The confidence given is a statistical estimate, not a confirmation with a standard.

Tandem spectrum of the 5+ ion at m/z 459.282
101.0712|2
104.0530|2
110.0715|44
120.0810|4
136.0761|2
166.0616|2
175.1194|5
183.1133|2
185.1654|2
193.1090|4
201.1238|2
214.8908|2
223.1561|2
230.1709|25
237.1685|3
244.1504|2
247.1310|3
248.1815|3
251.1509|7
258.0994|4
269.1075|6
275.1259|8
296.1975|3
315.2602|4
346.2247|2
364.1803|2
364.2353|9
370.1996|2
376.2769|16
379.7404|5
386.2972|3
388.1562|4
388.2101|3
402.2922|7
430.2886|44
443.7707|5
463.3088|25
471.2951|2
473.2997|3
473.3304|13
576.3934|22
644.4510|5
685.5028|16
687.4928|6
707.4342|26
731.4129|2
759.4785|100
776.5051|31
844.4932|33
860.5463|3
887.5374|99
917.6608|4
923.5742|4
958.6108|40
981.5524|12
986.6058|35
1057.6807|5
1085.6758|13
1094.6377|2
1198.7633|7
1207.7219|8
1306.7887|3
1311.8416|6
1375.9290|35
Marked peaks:
ion	m/z
imm(Q)	101.0712
imm(M)	104.0530
imm(H)	110.0715
int(LS-18)	183.1133
int(LS)	201.1238
y2-18^2+	223.1561
cleaved tag	230.1709
int(HH-28)	247.1310
int(LH)	251.1509
int(HM)	269.1075
int(HH)	275.1259
int(ILH)	364.2353
y1	376.2769
int(LHH)	388.2101
y2	463.3088
y3	576.3934
b2	644.4510
y4	707.4342
b3	759.4785
y5	844.4932
b4	887.5374
a5	958.6108
y6	981.5524
b5	986.6058
a6	1057.6807
b6	1085.6758
y7	1094.6377
b7	1198.7633
y8	1207.7219
y9	1306.7887
b8	1311.8416
Putative peptide: [TMT6plex]-GK[TMT6plex]DQVVILHHMLSK[TMT6plex]
Probability correct: 0.99
Other candidates: none
Modifications: a TMT 6/10/11-plex tag on the N-terminus, a TMT 6/10/11-plex tag on K2 and a TMT 6/10/11-plex tag on K14
Calculated monoisotopic mass: 2291.3756 Da
Source protein: RNA cytidine acetyltransferase (NAT10, Q9H0A0)
Protein positions: 33-46
Neutral mass: 2291.374 Da
Residues whose order the peaks leave open: G1-K2

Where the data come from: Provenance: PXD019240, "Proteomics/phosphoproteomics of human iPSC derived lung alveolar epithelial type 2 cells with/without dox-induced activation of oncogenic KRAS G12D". The sample comes from Homo sapiens. Digestion of the proteins employed trypsin. Acquired on Q Exactive HF-X. Fragment peaks have been charge-reduced to 1+ wherever their charge could be determined.